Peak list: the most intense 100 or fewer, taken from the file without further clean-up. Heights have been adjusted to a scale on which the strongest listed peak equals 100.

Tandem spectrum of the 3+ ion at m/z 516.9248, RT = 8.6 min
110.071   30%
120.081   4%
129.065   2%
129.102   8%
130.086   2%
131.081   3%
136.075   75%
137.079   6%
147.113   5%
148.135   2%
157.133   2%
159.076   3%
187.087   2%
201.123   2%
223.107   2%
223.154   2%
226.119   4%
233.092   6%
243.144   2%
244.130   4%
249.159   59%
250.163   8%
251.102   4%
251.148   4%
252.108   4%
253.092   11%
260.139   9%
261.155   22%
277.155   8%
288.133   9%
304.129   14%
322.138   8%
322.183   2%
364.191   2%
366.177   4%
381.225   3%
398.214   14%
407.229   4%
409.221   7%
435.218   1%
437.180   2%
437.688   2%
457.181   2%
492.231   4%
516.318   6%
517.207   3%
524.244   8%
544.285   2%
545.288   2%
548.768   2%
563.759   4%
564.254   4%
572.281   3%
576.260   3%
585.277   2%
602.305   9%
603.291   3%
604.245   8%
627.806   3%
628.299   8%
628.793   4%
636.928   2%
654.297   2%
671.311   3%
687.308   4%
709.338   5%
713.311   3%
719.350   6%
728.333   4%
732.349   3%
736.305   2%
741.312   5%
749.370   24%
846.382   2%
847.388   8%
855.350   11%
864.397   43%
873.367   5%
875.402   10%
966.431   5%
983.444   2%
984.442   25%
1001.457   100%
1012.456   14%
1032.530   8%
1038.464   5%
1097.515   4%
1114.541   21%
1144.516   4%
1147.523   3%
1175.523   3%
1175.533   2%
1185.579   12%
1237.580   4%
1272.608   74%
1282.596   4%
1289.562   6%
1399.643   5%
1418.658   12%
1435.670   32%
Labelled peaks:
mz,ion
147.113,y1 +K
261.155,y2 +N
131.081,y2(2+)
398.214,y3 +H
602.305,y5 +GF
749.370,y6 +F
864.397,y7 +D
1001.457,y8 +H
1114.541,y9 +I
1185.579,y10 +A
1272.608,y11 +S
1435.670,y12 +Y
277.155,b2 +LY
435.218,b4 +SA
129.102,y1-18
130.086,y1-17
243.144,y2-18
244.130,y2-17
585.277,y5-17
732.349,y6-17
846.382,y7-18
983.444,y8-18
492.231,y8-18(2+)
1097.515,y9-17
548.768,y9-18(2+)
627.806,y11-18(2+)
628.299,y11-17(2+)
1418.658,y12-17
709.338,y12-18(2+)
249.159,a2
407.229,a4
159.076,internal SA
223.107,internal YS-28
223.154,internal IH-28
233.092,internal YS-18
251.102,internal YS
251.148,internal IH
252.108,internal HN
253.092,internal HD
304.129,internal YSA-18
322.138,internal YSA
366.177,internal IHD
409.221,internal SAIH
457.181,internal HDFG
110.071,imm H
120.081,imm F
136.075,imm Y
137.079,imm Y+i
250.163,a2+i
Suggested sequence: LYSAIHDFGFHNK (confident)
Modified residues: none; Share of listed intensity explained: 74%; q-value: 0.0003

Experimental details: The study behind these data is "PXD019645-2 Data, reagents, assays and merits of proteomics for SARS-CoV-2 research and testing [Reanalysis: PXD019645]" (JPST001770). Digestion protease: trypsin. Acquired on Orbitrap Fusion Lumos.